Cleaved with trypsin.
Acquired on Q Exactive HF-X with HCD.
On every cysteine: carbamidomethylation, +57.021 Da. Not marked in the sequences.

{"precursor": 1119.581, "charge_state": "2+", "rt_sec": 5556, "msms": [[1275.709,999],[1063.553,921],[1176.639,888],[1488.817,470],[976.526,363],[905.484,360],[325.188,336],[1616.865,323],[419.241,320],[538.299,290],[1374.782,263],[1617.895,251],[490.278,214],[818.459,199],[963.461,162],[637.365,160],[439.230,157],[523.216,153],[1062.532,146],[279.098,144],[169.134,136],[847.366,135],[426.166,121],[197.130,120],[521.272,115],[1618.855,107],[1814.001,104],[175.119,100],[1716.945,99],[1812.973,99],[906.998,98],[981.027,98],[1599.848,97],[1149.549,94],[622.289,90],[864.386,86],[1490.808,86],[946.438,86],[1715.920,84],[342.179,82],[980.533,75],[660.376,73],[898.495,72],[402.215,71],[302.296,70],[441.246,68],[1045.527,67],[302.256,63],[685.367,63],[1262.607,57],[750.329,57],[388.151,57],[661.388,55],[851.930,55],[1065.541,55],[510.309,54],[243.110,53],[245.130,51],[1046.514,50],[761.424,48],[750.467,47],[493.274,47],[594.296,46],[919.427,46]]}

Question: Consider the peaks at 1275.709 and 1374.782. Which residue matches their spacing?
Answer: A difference of 99.073 is observed; it matches valine (V), residue mass 99.068.

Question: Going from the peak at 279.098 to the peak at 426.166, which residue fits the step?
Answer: With a residue mass of 147.068, phenylalanine (F) matches the gap of 147.068.

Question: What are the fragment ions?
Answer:
y1 +R	175.119
y3 +PF	419.241
y4 +A	490.278
y6 +GI	660.376
y7 +T	761.424
y8 +G	818.459
y9 +S	905.484
y10 +A	976.526
y11 +S	1063.553
y12 +L	1176.639
y13 +V	1275.709
y14 +V	1374.782
y15 +N	1488.817
y16 +Q	1616.865
y17 +V	1715.920
y18 +P	1812.973
y18 2+	906.998
y19 2+ +F	980.533
b2 +YD	279.098
b3 +F	426.166
b4 +P	523.216
b5 +V	622.289
b7 +QN	864.386
b8 +V	963.461
b9 +V	1062.532
y3-NH3	402.215
y11-H2O	1045.527
y11-NH3	1046.514
y16-NH3	1599.848
y18-NH3 2+	898.495
b7-NH3	847.366
b8-NH3	946.438
a5	594.296
int(PV-CO)	169.134
int(PV)	197.130
int(QN)	243.110
int(FP)	245.130
int(PVQ)	325.188
int(VQN)	342.179
int(PVQN)	439.230
int(VQNV)	441.246
int(PVQNV)	538.299
int(PVQNVV)	637.365
y19 2+ 13C	981.027

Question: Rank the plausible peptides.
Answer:
#1 YDFPVQNVVLSASGTGIAPFR (high)